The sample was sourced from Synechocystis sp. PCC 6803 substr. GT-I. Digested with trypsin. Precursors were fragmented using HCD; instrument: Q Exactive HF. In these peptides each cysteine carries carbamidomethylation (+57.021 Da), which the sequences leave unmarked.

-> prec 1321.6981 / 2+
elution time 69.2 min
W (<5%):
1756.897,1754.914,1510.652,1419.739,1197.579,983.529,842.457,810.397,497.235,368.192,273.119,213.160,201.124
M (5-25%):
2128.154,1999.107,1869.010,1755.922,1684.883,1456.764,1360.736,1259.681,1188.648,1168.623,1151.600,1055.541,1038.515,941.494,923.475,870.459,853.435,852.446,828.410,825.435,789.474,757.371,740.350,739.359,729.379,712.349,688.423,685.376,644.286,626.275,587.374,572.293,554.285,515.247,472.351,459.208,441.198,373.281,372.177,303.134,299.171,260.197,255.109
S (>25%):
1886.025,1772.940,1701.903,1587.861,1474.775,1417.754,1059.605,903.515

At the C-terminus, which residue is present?
Lysine, written K.

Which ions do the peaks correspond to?
1474.775 y15, 1772.940 y18, 1701.903 y17, 1886.025 y19, 1059.605 y10, 1587.861 y16, 1417.754 y14, 903.515 y8, 1259.681 y12, 757.371 b7, 1168.623 b11, 1188.648 y11, 373.281 y3, 870.459 b8, 941.494 b9, 644.286 b6, 1360.736 y13, 459.208 int SLEE, 739.359 b7-H2O, 472.351 y4, 1038.515 b10-NH3, 1055.541 b10, 688.423 y6, 1999.107 y20, 789.474 y7, 626.275 b6-H2O, 1151.600 b11-NH3, 1755.922 y18-NH3, 260.197 y2, 372.177 int LEE, 1456.764 y15-H2O, 587.374 y5, 1684.883 y17-NH3, 740.350 b7-NH3, 729.379 y15-NH3++, 853.435 b8-NH3, 1869.010 y19-NH3, 2128.154 y21, 515.247 b5, 255.109 b3-H2O, 852.446 b8-H2O, 299.171 int LAN, 368.192 b4-H2O, 201.124 int SL, 497.235 b5-H2O, 842.457 y17-H2O++, 273.119 b3, 1754.914 y18-H2O, 213.160 int VL

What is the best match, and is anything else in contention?
GQSLEEILANLGGTAEGVNTTDVLIK, almost certain, 99%

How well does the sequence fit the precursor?
By calculation the m/z is 1321.6978, which means an error of +0.2 ppm.

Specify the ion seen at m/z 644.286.
Assignment for m/z 644.286: b6, i.e. the first 6 residues (GQSLEE), charge 1+.

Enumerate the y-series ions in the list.
y2, y3, y4, y5, y6, y7, y8, y10, y11, y12, y13, y14, y15, y16, y17, y18, y19, y20 and y21.

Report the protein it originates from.
Glycerol-3-phosphate dehydrogenase [NAD(P)+] (gpsA, P73033), residues 246 to 271.